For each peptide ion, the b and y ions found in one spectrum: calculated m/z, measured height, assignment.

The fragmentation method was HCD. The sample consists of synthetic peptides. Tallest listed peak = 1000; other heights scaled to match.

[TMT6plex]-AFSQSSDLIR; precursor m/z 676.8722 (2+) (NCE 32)
> 175.119 540 y1
> 288.203 40 y2
> 301.207 320 b1
> 401.287 780 y3
> 448.276 170 b2
> 516.314 30 y4
> 535.308 80 b3
> 603.346 30 y5
> 663.366 160 b4
> 690.378 80 y6
> 750.398 80 b5
> 818.437 70 y7
> 837.430 50 b6
> 905.469 190 y8
> 952.457 1000 b7
> 1052.537 320 y9
> 1065.541 370 b8
> 1178.625 200 b9

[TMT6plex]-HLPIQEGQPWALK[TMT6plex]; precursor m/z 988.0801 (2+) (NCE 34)
> 367.229 890 b1
> 376.276 480 y1
> 480.313 1000 b2
> 489.360 200 y2
> 560.397 160 y3
> 566.819 30 b8²⁺
> 577.366 20 b3
> 615.346 20 b9²⁺
> 690.450 80 b4
> 743.904 30 b11²⁺
> 746.476 20 y4
> 748.427 30 y11²⁺
> 804.969 30 y12²⁺
> 818.509 70 b5
> 843.529 590 y5
> 947.551 90 b6
> 971.588 30 y6
> 1004.573 30 b7
> 1028.609 120 y7
> 1132.631 140 b8
> 1157.652 50 y8
> 1285.710 40 y9
> 1486.800 20 b11
> 1495.847 240 y11
> 1608.931 40 y12

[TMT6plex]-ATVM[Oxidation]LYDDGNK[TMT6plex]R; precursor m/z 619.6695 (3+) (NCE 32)
> 175.119 70 y1
> 301.207 60 b1
> 352.224 1000 y4²⁺
> 402.255 50 b2
> 409.738 710 y5²⁺
> 467.251 30 y6²⁺
> 501.323 90 b3
> 548.783 20 y7²⁺
> 605.325 50 y8²⁺
> 648.359 70 b4
> 703.441 30 y4
> 761.443 40 b5
> 778.901 30 y11²⁺
> 841.945 40 b11²⁺
> 924.506 10 b6
> 933.495 20 y6
> 1039.533 70 b7
> 1096.558 20 y7
> 1154.560 70 b8
> 1209.642 10 y8

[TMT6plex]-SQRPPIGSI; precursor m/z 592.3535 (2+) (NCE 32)
> 132.102 89 y1
> 219.134 126 y2
> 276.155 59 y3
> 317.202 111 b1
> 349.711 22 b4²⁺
> 389.239 15 y4
> 398.237 22 b5²⁺
> 445.261 59 b2
> 454.779 133 b6²⁺
> 483.290 119 b7²⁺
> 526.806 259 b8²⁺
> 583.345 1000 y6
> 601.362 259 b3
> 739.446 37 y7
> 867.505 52 y8
> 965.573 15 b7

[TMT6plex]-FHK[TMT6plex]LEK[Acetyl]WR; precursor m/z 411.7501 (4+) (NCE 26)
> 175.119 100 y1
> 257.652 760 b2²⁺
> 266.156 40 y3²⁺
> 291.190 450 b3³⁺
> 328.885 180 b4³⁺
> 361.198 180 y2
> 371.899 260 b5³⁺
> 377.239 210 b1
> 387.219 70 y5²⁺
> 423.254 30 y7³⁺
> 428.601 60 b6³⁺
> 436.281 1000 b3²⁺
> 492.823 110 b4²⁺
> 514.298 70 b2
> 531.304 400 y3
> 557.345 110 b5²⁺
> 565.848 560 y6²⁺
> 660.346 480 y4
> 773.430 260 y5

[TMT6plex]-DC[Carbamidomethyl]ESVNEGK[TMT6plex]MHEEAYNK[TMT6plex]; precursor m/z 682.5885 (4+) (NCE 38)
> 345.197 169 b1
> 376.276 729 y1
> 490.319 1000 y2
> 505.228 169 b2
> 555.633 85 y10³⁺
> 560.285 119 y7²⁺
> 582.617 441 b11³⁺
> 625.631 746 b12³⁺
> 634.270 407 b3
> 636.661 102 y12³⁺
> 653.382 898 y3
> 668.645 1000 b13³⁺
> 692.324 542 b14³⁺
> 721.302 763 b4
> 724.419 729 y4
> 739.372 966 b9²⁺
> 804.434 68 y9²⁺
> 804.892 780 b10²⁺
> 820.371 322 b5
> 832.945 237 y10²⁺
> 853.462 508 y5
> 873.421 254 b11²⁺
> 897.466 136 y11²⁺
> 934.414 220 b6
> 954.488 305 y12²⁺
> 982.504 373 y6
> 1047.538 85 y14²⁺
> 1063.456 203 b7
> 1119.563 85 y7

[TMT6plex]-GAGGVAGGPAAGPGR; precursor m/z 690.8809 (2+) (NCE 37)
> 175.119 290 y1
> 287.192 370 b1
> 313.174 50 y7²⁺
> 329.193 170 y3
> 358.229 350 b2
> 370.196 80 y9²⁺
> 386.215 310 y4
> 415.250 180 b3
> 457.252 170 y5
> 472.272 400 b4
> 528.289 30 y6
> 571.340 610 b5
> 625.342 180 y7
> 642.377 460 b6
> 682.363 350 y8
> 699.399 340 b7
> 739.385 370 y9
> 756.420 1000 b8
> 810.422 560 y10
> 853.473 50 b9
> 909.490 140 y11
> 924.510 540 b10
> 966.512 200 y12
> 995.547 500 b11
> 1023.533 510 y13
> 1052.569 460 b12
> 1094.570 300 y14

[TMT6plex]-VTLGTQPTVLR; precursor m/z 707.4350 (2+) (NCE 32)
> 175.119 620 y1
> 288.203 80 y2
> 329.239 640 b1
> 430.286 290 b2
> 543.370 240 b3
> 585.372 220 y5
> 600.392 150 b4
> 701.440 220 b5
> 814.478 70 y7
> 829.498 680 b6
> 871.500 410 y8
> 984.584 360 y9
> 1027.599 120 b8
> 1085.631 1000 y10
> 1126.667 150 b9
> 1239.751 170 b10

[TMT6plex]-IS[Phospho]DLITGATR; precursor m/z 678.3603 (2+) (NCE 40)
> 175.119 840 y1
> 276.167 80 y2
> 343.254 490 b1
> 404.225 160 y4
> 505.273 260 y5
> 618.357 140 y6
> 625.280 190 b3
> 731.441 1000 y7
> 738.364 140 b4
> 846.468 280 y8
> 851.448 150 b5

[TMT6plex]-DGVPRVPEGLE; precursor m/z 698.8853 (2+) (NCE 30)
> 148.060 140 y1
> 261.145 60 y2
> 345.197 900 b1
> 377.724 280 b5²⁺
> 402.219 110 b2
> 427.258 180 b6²⁺
> 501.287 620 b3
> 540.306 1000 b8²⁺
> 544.261 450 y5
> 568.817 190 b9²⁺
> 625.359 980 b10²⁺
> 643.330 100 y6
> 754.441 80 b5
> 853.509 60 b6
> 896.484 430 y8
> 995.552 60 y9
> 1052.573 540 y10

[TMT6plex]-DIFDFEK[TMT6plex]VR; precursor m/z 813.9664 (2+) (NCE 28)
> 175.119 240 y1
> 274.187 30 y2
> 345.197 270 b1
> 454.282 280 y5²⁺
> 458.281 170 b2
> 605.350 60 b3
> 631.445 160 y3
> 641.871 1000 y8²⁺
> 720.377 670 b4
> 726.911 120 b8²⁺
> 760.488 40 y4
> 907.556 580 y5
> 996.488 90 b6
> 1022.583 70 y6
> 1169.652 110 y7
> 1282.736 80 y8
> 1353.745 30 b7
> 1452.814 50 b8